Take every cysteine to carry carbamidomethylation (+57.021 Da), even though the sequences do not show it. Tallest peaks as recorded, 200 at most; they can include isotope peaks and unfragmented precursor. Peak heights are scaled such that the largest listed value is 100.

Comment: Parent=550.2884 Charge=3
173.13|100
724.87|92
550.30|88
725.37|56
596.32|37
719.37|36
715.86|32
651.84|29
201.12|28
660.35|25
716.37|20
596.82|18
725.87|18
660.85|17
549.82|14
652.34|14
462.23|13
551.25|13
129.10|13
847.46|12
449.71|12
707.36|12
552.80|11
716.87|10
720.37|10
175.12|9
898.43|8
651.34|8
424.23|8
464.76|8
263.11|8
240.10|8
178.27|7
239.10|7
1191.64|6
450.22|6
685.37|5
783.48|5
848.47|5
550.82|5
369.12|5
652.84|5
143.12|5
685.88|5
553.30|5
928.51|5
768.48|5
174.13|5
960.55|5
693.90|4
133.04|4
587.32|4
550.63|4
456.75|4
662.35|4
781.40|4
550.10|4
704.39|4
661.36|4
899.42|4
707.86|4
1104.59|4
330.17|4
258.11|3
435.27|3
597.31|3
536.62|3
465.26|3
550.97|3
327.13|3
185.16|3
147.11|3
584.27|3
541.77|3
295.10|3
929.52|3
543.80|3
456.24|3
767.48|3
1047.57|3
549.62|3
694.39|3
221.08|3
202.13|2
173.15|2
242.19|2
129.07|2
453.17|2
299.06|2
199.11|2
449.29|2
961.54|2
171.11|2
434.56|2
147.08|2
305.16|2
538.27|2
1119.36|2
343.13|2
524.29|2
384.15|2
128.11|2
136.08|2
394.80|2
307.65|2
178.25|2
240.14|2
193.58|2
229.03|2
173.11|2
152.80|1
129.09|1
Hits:
- SLEQSGSLKGSLSAER | 0.99
Modified residues: none | Explained intensity: 65% | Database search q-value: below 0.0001 | Measured neutral mass: 1647.843 Da | Order taken from the database: S11-L12, S13-E15
Identified fragments: 173.13 -> a2+; 174.13 -> a2+ iso1; 175.12 -> y1+; 201.12 -> b2+; 202.13 -> b2+ iso1; 240.10 -> int EQ-H2O; 258.11 -> int EQ; 330.17 -> b3+; 424.23 -> y8++; 462.23 -> y4+; 543.80 -> y11-H2O++; 552.80 -> y11++; 553.30 -> y11++ iso1; 584.27 -> b6-H2O+; 587.32 -> y12-H2O++; 596.32 -> y12++; 596.82 -> y12++ iso1; 651.34 -> y13-H2O++; 651.84 -> y13-NH3++; 652.34 -> y13-NH3++ iso1; 652.84 -> y13-NH3++ iso2; 660.35 -> y13++; 660.85 -> y13++ iso1; 661.36 -> y13++ iso2; 662.35 -> y6+; 715.86 -> y14-H2O++; 716.37 -> y14-H2O++ iso1; 716.87 -> y14-H2O++ iso2; 719.37 -> y7+; 720.37 -> y7+ iso1; 724.87 -> y14++; 725.37 -> y14++ iso1; 725.87 -> y14++ iso2; 781.40 -> y15++; 847.46 -> y8+; 848.47 -> y8+ iso1; 960.55 -> y9+; 1047.57 -> y10+; 1104.59 -> y11+; 1191.64 -> y12+

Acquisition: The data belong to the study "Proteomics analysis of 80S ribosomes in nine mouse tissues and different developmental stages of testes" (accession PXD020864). Species: Mus musculus. Recorded for this sample: material: kidney; time: adult; extract: 80S ribosome (monosome) proteins. The enzyme used for digestion was trypsin. Run on Orbitrap Fusion Lumos, fragmented with HCD.